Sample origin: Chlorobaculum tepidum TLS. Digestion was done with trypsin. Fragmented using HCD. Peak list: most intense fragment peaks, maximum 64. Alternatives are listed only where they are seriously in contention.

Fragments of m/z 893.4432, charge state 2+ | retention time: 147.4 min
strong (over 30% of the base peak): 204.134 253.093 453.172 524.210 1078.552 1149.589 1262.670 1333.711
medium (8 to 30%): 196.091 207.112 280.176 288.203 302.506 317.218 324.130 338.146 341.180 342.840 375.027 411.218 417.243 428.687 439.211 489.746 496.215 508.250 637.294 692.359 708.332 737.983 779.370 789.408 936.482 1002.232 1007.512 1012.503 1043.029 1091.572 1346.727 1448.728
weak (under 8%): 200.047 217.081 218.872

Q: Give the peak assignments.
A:
mz,ion
253.09,int. HD
288.20,y2
324.13,int. HDA
338.15,b3
417.24,y3
453.17,b4
496.22,a5
524.21,b5
637.29,b6
708.33,b7
779.37,b8
789.41,y7
936.48,y8
1007.51,y9
1078.55,y10
1149.59,y11
1262.67,y12
1333.71,y13
1448.73,y14

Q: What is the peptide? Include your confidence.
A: AEHDALAAAFGLSDELR
Conf.: secure

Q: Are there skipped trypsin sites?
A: No missed sites.

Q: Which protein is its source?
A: UDP-N-acetylglucosamine 2-epimerase, putative (CT2095, Q8KAR1), residues 47 to 63.

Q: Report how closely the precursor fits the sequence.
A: The theoretical m/z is 893.4419, which gives an error of +1.4 ppm.

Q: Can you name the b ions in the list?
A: b3, b4, b5, b6, b7 and b8.